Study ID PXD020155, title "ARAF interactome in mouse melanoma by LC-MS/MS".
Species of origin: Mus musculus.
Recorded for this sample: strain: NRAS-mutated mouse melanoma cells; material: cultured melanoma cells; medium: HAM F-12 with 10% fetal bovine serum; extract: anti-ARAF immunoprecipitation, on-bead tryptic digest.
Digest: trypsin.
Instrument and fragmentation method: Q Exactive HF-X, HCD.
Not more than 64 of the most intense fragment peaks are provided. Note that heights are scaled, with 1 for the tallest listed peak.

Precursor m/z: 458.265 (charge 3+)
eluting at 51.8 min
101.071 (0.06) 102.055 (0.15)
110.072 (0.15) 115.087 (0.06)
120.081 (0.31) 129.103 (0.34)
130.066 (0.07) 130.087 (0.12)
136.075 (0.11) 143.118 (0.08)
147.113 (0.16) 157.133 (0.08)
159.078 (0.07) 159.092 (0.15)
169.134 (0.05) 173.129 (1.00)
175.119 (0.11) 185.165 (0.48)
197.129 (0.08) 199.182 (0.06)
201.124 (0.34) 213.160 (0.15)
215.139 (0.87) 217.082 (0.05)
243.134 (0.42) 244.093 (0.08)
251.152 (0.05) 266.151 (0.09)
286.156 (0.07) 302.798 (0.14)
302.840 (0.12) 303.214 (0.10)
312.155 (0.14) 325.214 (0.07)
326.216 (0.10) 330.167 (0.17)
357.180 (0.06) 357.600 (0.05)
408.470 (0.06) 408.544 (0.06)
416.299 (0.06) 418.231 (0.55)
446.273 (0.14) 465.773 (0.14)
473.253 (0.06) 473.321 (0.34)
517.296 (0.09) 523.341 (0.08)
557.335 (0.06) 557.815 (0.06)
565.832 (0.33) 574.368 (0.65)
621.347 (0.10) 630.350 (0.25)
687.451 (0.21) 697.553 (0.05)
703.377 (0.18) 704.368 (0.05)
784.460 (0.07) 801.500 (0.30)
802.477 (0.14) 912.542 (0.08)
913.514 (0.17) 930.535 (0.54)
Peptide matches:
1. LESIENLTGLRK 0.99
Modifications: none
Calculated monoisotopic mass: 1371.7722 Da
Explained intensity: 63%
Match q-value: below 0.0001
Protein match: Proliferation marker protein Ki-67 (Mki67, E9PVX6)
Location: 1421-1432
Taxon: Mus musculus
Measured neutral mass: 1371.773 Da
Order not shown by the fragments: none
Fragment assignments: imm(E) = 102.055, y1-H2O+ = 129.103, y1-NH3+ = 130.087, y1+ = 147.113, internal TG = 159.078, internal SI-CO = 173.129, internal SI = 201.124, a2+ = 215.139, internal ES = 217.082, b2+ = 243.134, internal EN = 244.093, y2+ = 303.214, b3-H2O+ = 312.155, b3+ = 330.167, internal IEN = 357.180, y3+ = 416.299, y8++ = 465.773, y4+ = 473.321, y5-NH3+ = 557.335, y10++ = 565.832, y5+ = 574.368, y11-H2O++ = 621.347, y11++ = 630.350, y6+ = 687.451, y7-NH3+ = 784.460, y7+ = 801.500, y8-NH3+ = 913.514, y8+ = 930.535